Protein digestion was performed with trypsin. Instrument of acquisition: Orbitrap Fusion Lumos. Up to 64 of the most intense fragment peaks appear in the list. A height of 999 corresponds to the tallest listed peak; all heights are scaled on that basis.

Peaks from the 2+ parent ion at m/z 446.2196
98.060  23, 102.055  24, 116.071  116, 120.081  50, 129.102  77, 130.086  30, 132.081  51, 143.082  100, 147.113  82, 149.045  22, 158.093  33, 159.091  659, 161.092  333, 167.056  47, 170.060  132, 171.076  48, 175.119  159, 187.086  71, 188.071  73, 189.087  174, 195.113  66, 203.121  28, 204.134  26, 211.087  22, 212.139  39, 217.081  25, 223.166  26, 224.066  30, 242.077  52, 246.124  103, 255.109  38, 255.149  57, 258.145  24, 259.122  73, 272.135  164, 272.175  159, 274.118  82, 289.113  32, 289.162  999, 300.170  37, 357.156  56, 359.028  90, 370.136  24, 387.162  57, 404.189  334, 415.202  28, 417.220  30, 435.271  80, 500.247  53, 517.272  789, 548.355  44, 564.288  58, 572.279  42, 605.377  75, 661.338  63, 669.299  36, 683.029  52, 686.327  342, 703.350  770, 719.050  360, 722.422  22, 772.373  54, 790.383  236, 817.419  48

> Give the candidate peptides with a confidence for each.
#1 TSWLDNR (99%)

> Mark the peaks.
- 175.12: y1
- 289.16: y2
- 404.19: y3
- 517.27: y4
- 703.35: y5
- 790.38: y6
- 189.09: b2
- 158.09: y1-NH3
- 272.14: y2-NH3
- 387.16: y3-NH3
- 500.25: y4-NH3
- 686.33: y5-NH3
- 772.37: y6-H2O
- 171.08: b2-H2O
- 357.16: b3-H2O
- 161.09: a2
- 246.12: internal-SW-CO
- 272.18: internal-WL-CO
- 274.12: internal-SW
- 300.17: internal-WL
- 159.09: immonium W